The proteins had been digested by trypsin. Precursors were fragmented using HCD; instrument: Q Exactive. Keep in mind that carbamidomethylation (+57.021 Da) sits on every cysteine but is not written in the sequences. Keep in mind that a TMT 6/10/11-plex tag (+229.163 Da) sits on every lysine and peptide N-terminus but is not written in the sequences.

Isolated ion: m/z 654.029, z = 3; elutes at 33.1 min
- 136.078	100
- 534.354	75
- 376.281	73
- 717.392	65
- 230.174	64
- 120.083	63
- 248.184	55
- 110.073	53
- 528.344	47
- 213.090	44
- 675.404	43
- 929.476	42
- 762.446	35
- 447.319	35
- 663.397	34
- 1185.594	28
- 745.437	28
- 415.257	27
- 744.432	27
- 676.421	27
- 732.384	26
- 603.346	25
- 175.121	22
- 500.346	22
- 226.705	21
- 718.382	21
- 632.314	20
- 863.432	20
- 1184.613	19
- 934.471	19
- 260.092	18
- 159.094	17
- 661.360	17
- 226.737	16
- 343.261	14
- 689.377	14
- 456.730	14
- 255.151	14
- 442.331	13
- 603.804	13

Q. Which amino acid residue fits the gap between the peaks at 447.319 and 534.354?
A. Taking the difference yields 87.035, in agreement with serine (S), residue mass 87.032.

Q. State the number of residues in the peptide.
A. It has 14 residues.

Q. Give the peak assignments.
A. 376.28 = y1 | 447.32 = y2 | 534.35 = y3 | 663.40 = y4 | 415.26 = b2 | 528.34 = b3 | 762.45 = b5 | 744.43 = b5-H2O | 500.35 = a3 | 260.09 = internal SGD | 120.08 = immonium F | 136.08 = immonium Y | 230.17 = intact tag

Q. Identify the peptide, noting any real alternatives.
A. ANIFSYSGDLESAK, probability 99%

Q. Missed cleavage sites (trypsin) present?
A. No site was missed.

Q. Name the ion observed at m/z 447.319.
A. The ion y2 gives the peak at m/z 447.319; it corresponds to the last 2 residues (AK), charge 1+.

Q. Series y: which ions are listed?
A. y1, y2, y3 and y4.

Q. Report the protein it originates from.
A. Uncharacterized protein (At2g37400, A0A5S9X4W7), residues 171 to 184 (not unique: other genes encoding it, 4).